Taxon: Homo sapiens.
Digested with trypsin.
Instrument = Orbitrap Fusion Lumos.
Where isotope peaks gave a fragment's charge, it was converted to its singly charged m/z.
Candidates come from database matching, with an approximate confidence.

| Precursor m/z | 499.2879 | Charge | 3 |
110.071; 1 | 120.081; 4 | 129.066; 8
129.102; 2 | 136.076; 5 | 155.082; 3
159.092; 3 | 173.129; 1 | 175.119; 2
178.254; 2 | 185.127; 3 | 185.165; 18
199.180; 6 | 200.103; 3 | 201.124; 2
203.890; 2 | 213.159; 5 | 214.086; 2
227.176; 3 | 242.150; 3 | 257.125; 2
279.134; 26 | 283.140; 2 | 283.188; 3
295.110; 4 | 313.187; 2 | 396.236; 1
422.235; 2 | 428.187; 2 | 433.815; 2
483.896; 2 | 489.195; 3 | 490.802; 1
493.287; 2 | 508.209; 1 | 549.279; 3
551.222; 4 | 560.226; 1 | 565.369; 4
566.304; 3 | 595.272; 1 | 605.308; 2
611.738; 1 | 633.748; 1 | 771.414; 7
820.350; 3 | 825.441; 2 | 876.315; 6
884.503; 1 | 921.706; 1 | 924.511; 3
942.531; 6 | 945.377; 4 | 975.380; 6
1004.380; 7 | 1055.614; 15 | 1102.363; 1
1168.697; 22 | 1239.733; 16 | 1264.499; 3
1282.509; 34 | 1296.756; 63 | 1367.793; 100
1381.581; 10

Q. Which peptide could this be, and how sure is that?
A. GAAGALLVYDITR[Label:13C(6)15N(4)]R[Label:13C(6)15N(4)] (confident, 99%)

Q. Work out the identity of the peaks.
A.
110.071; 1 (unknown) | 120.081; 4 (unknown) | 129.066; 8 (b2)
129.102; 2 (unknown) | 136.076; 5 (immonium Y) | 155.082; 3 (unknown)
159.092; 3 (unknown) | 173.129; 1 (unknown) | 175.119; 2 (unknown)
178.254; 2 (unknown) | 185.127; 3 (y1) | 185.165; 18 (int LV-28)
199.180; 6 (int LL-28) | 200.103; 3 (b3) | 201.124; 2 (unknown)
203.890; 2 (unknown) | 213.159; 5 (int LV) | 214.086; 2 (unknown)
227.176; 3 (int LL) | 242.150; 3 (int GAL) | 257.125; 2 (b4)
279.134; 26 (unknown) | 283.140; 2 (unknown) | 283.188; 3 (y4^2)
295.110; 4 (unknown) | 313.187; 2 (int AGAL) | 396.236; 1 (unknown)
422.235; 2 (y6^2) | 428.187; 2 (unknown) | 433.815; 2 (unknown)
483.896; 2 (unknown) | 489.195; 3 (unknown) | 490.802; 1 (unknown)
493.287; 2 (precursor-18^3) | 508.209; 1 (unknown) | 549.279; 3 (unknown)
551.222; 4 (unknown) | 560.226; 1 (unknown) | 565.369; 4 (y4)
566.304; 3 (unknown) | 595.272; 1 (unknown) | 605.308; 2 (unknown)
611.738; 1 (unknown) | 633.748; 1 (unknown) | 771.414; 7 (unknown)
820.350; 3 (unknown) | 825.441; 2 (y6-18) | 876.315; 6 (unknown)
884.503; 1 (unknown) | 921.706; 1 (unknown) | 924.511; 3 (y7-18)
942.531; 6 (y7) | 945.377; 4 (unknown) | 975.380; 6 (unknown)
1004.380; 7 (unknown) | 1055.614; 15 (y8) | 1102.363; 1 (unknown)
1168.697; 22 (y9) | 1239.733; 16 (y10) | 1264.499; 3 (unknown)
1282.509; 34 (unknown) | 1296.756; 63 (y11) | 1367.793; 100 (y12)
1381.581; 10 (unknown)

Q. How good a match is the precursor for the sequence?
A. Calculated m/z 499.2880 implies an error of -0.2 ppm.